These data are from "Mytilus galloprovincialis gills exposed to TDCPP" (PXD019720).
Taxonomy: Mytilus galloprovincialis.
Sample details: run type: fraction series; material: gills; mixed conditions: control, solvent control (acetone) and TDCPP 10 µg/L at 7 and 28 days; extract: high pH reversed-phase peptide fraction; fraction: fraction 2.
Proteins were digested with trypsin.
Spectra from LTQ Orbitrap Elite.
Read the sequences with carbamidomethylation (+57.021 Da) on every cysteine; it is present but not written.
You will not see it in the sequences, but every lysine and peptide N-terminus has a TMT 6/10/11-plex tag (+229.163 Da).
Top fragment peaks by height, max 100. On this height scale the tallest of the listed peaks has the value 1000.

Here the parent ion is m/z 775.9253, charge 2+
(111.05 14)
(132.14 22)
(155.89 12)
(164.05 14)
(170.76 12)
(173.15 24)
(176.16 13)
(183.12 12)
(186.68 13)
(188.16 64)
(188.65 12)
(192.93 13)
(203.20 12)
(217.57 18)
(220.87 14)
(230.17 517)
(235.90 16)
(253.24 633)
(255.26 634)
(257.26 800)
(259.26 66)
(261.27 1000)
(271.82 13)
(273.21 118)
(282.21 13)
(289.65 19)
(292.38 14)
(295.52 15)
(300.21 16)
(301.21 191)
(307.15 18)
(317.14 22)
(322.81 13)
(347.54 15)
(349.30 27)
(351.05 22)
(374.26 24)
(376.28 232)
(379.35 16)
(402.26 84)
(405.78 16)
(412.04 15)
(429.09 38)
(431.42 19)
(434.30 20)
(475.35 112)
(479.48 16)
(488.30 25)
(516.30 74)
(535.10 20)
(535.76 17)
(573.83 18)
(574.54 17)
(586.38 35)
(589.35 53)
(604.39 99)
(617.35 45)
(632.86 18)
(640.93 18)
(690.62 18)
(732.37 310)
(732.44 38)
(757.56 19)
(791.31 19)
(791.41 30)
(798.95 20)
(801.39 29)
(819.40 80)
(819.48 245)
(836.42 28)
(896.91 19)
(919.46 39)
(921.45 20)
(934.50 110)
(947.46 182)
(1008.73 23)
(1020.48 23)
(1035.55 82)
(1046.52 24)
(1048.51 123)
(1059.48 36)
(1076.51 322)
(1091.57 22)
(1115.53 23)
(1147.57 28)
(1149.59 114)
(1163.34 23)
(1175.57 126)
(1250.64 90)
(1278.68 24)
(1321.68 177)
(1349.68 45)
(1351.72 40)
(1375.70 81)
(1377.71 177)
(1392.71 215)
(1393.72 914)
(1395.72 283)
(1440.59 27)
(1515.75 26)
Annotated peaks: 376.28 -> y1 +K, 475.35 -> y2 +V, 604.39 -> y3 +E, 732.44 -> y4 +Q, 819.48 -> y5 +S, 934.50 -> y6 +D, 1035.55 -> y7 +T, 1149.59 -> y8 +N, 1250.64 -> y9 +T, 301.21 -> b1 +A, 402.26 -> b2 +T, 516.30 -> b3 +N, 617.35 -> b4 +T, 732.37 -> b5 +D, 819.40 -> b6 +S, 947.46 -> b7 +Q, 1076.51 -> b8 +E, 1175.57 -> b9 +V, 586.38 -> y3-H2O, 801.39 -> b6-H2O, 1059.48 -> b8-NH3, 273.21 -> a1, 374.26 -> a2, 488.30 -> a3, 589.35 -> a4, 791.41 -> a6, 919.46 -> a7, 1048.51 -> a8, 1147.57 -> a9, 317.14 -> internal-TNT, 230.17 -> cleaved tag
Sequence: ATNTDSQEVK
Match probability: 99%
Mods: only the fixed ones | Error: +0.5 ppm | Bonds covered: 9 of 9 | From protein: Uncharacterized protein (MGAL_10B005902, A0A8B6GYD3) | Position in protein: 589-598 | Taxon: Mytilus galloprovincialis